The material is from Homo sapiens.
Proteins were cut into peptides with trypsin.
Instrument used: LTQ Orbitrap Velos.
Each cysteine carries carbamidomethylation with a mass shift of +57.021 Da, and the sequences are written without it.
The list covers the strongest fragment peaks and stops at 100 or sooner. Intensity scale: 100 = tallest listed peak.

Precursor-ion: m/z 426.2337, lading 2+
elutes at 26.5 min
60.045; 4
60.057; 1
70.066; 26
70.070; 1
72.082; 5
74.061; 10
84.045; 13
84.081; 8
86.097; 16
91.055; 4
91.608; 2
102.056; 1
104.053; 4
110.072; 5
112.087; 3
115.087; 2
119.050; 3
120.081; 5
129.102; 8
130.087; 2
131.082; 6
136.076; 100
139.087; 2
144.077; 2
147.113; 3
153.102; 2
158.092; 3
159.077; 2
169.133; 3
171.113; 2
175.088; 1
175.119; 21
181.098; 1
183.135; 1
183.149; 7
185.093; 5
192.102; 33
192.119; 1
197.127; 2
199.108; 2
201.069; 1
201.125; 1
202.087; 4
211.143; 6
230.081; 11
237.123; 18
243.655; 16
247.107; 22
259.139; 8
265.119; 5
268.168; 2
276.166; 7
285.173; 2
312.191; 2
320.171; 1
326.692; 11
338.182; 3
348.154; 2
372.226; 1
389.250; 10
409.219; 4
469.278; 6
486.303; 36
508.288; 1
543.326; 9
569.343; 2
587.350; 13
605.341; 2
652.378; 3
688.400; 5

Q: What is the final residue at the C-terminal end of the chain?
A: The residue is arginine (R).

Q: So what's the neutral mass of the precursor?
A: Neutral mass: 850.453 Da; formula: (m/z − 1.00728) × 2.

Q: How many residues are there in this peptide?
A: 7 amino acid residues.

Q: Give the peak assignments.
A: imm Y 136.076, y4 486.303, imm P 70.066, b2-H2O 247.107, y1 175.119, a2 237.123, imm L/I 86.097, y4 2+ 243.655, y5 587.350, y3 389.250, imm T 74.061, y2-NH3 259.139, y2 276.166, internal PL-CO 183.149, internal PL 211.143, y4-NH3 469.278, y6 688.400, b2 265.119, imm R-NH3 112.087, y1-NH3 158.092, b3-H2O 348.154, internal TP-CO 171.113, y5-H2O 569.343, y5-H2O 2+ 285.173, internal TP 199.108, internal TPL 312.191, y3-NH3 372.226, internal TP-H2O 181.098

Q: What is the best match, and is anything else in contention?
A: YTTPLTR (near certain, 99%)

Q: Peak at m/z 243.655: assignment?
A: mz=243.655; ion=y4 2+; description=the last 4 residues (PLTR), charge 2+